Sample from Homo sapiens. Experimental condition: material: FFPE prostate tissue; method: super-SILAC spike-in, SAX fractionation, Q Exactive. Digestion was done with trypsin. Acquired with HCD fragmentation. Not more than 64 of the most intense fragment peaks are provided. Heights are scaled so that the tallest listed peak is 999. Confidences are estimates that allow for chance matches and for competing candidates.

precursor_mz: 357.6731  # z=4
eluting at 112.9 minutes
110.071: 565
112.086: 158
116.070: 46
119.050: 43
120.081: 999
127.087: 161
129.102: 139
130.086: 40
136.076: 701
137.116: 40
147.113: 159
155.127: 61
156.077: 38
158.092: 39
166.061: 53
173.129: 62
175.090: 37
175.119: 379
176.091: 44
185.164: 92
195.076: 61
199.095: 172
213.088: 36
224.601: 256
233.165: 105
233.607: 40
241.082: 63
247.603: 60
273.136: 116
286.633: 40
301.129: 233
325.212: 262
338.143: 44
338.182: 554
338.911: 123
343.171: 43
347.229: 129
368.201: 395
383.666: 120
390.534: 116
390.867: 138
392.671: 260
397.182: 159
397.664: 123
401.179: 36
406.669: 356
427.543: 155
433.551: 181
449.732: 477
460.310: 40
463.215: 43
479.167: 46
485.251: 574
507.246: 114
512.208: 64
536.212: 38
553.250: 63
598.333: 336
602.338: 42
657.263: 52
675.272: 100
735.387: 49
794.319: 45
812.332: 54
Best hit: EERN[+0.9840]YHIFYR
Match confidence: near certain
Modified residues: deamidation on N4
Precursor error: +0.2 ppm
Explained intensity: 70%
Bonds covered: 9 of 9
Protein: Unconventional myosin-VI (MYO6, Q9UM54)
Location: 241-250
Neutral mass: 1426.663 Da
Residues whose order the peaks leave open: none
Annotated peaks:
110.071 H immonium
112.086 R-NH3 immonium
120.081 F immonium
136.076 Y immonium
158.092 y1-NH3
175.119 y1
199.095 b3-H2O++
241.082 b2-H2O
273.136 int YH-CO
301.129 int YH
338.143 b5-H2O++
338.182 y2
368.201 y5++
390.534 y8+++
390.867 y8+++ 13C
397.182 b3-H2O
401.179 int ERN[+0.9840]
406.669 b6-H2O++
433.551 y9+++
449.732 y6++
463.215 b7-H2O++
485.251 y3
507.246 y7++
512.208 b4-H2O
598.333 y4
675.272 b5-H2O
735.387 y5
812.332 b6-H2O